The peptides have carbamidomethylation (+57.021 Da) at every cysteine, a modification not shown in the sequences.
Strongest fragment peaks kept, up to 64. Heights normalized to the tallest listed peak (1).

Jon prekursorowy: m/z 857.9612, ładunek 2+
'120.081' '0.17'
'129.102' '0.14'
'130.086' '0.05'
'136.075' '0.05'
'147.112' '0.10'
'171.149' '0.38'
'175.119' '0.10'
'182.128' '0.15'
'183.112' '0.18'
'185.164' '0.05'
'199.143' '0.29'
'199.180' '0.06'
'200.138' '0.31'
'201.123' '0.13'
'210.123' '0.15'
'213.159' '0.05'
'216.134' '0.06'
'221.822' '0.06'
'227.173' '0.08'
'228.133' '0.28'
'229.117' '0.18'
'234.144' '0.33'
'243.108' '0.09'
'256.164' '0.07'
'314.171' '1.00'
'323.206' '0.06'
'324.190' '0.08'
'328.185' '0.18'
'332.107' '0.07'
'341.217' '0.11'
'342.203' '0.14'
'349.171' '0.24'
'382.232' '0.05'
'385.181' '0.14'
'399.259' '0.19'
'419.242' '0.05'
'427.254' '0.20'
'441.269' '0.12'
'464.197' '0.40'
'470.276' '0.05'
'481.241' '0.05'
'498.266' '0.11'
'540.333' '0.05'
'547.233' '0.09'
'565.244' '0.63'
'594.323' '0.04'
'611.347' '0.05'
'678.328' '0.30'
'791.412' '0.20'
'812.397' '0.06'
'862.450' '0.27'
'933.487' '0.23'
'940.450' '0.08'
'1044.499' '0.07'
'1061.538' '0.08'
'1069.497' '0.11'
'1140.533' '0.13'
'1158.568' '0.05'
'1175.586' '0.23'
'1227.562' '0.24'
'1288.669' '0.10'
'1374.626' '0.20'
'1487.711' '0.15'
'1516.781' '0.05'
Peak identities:
* 129.102 = y(1)-H2O
* 130.086 = y(1)-NH3
* 147.112 = y(1)
* 171.149 = a(2)
* 199.143 = b(2)
* 199.180 = int LL-CO
* 200.138 = int LN-CO
* 201.123 = int DL-CO
* 216.134 = y(2)-H2O
* 227.173 = int LL
* 228.133 = int LN
* 229.117 = int DL
* 234.144 = y(2)
* 243.108 = int NQ
* 256.164 = int AAL
* 314.171 = b(3)
* 328.185 = int VDL
* 332.107 = int TN[Deamidated]D
* 341.217 = int LLN
* 342.203 = int DLL
* 349.171 = y(3)
* 385.181 = int NQAA
* 399.259 = a(4)
* 427.254 = b(4)
* 441.269 = int VDLL
* 464.197 = y(4)
* 540.333 = b(5)
* 547.233 = y(5)-H2O
* 565.244 = y(5)
* 678.328 = y(6)
* 791.412 = y(7)
* 862.450 = y(8)
* 933.487 = y(9)
* 1061.538 = y(10)
* 1158.568 = y(11)-NH3
* 1175.586 = y(11)
* 1288.669 = y(12)
* 1516.781 = y(14)
ID: VVDLLNQAALITN[Deamidated]DSK
Confidence: 99%
PTMs: deamidation on N13
Precursor error: -4.1 ppm
Backbone bonds with an ion: 14 of 15
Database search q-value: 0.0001
Source protein: Symplekin (Sympk, Q80X82)
Position in protein: 36-51
Taxon: Mus musculus

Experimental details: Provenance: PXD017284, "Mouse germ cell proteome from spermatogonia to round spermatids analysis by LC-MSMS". The biological source of the sample is Mus musculus. Recorded for this sample: material: male germ cells; fraction: fraction 3. Protease for the digest: trypsin. For these measurements the instrument was Q Exactive HF and fragmentation was done by HCD.